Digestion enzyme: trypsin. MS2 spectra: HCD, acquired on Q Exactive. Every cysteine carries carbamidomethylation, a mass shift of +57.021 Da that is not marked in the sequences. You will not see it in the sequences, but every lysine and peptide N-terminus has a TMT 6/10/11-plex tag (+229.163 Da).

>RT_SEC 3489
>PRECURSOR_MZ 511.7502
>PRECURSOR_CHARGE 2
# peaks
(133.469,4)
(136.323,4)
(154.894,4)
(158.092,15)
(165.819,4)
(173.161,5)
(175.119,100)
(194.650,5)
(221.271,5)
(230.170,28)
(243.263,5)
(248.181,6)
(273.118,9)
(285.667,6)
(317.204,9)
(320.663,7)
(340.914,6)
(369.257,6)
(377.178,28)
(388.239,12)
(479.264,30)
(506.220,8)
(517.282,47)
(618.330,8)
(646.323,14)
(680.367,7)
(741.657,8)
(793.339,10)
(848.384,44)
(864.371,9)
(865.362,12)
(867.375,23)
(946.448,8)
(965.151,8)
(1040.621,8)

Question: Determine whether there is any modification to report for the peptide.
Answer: Nope.

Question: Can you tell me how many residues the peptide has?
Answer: Residue count: 7.

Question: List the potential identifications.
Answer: SAEESDR
Assignment confidence: 95%

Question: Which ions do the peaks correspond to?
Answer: {"y1": 175.12, "b3": 517.28, "b6": 848.38, "cleaved tag": 230.17, "y3": 377.18, "y1-NH3": 158.09, "b4": 646.32, "b2": 388.24, "b1": 317.20, "y2-NH3": 273.12, "a4": 618.33, "y4": 506.22}

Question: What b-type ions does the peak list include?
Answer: b1, b2, b3, b4 and b6.

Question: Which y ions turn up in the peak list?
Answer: y1, y3 and y4.

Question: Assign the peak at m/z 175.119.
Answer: That's y1 at m/z 175.119, in other words the last residue (R), charge 1+.